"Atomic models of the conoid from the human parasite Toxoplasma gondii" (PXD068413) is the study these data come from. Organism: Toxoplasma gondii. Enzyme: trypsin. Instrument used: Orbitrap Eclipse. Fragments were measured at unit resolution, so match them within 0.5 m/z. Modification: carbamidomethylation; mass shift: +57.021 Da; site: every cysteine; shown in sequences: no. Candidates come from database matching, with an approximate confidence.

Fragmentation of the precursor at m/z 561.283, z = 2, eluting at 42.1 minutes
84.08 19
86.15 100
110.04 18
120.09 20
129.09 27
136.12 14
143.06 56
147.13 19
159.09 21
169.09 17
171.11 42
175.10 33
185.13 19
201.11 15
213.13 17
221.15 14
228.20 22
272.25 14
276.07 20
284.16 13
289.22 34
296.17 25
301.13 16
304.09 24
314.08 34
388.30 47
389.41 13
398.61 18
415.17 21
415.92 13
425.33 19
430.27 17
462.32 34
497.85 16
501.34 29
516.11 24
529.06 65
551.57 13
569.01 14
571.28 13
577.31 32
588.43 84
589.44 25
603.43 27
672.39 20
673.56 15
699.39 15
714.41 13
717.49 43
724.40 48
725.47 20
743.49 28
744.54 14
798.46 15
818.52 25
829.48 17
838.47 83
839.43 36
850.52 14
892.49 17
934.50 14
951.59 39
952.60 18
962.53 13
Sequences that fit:
1. AVINFDASER: 99%
PTMs: none
Calculated mass: 1120.5513 Da
Share of listed intensity explained: 41%
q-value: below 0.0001
Organism: Toxoplasma gondii
Order not fixed by the main ion series: A1-V2, A7-S8
Fragment matches: 86.15 is imm L/I | 120.09 is imm F | 143.06 is a2 | 171.11 is b2 | 175.10 is y1 | 284.16 is b3 | 289.22 is y5^2 | 304.09 is y2 | 462.32 is y4 | 577.31 is y5 | 714.41 is b7-NH3 | 724.40 is y6 | 725.47 is y6 13C | 818.52 is b8 | 838.47 is y7 | 839.43 is y7 13C | 934.50 is y8-NH3 | 951.59 is y8 | 952.60 is y8 13C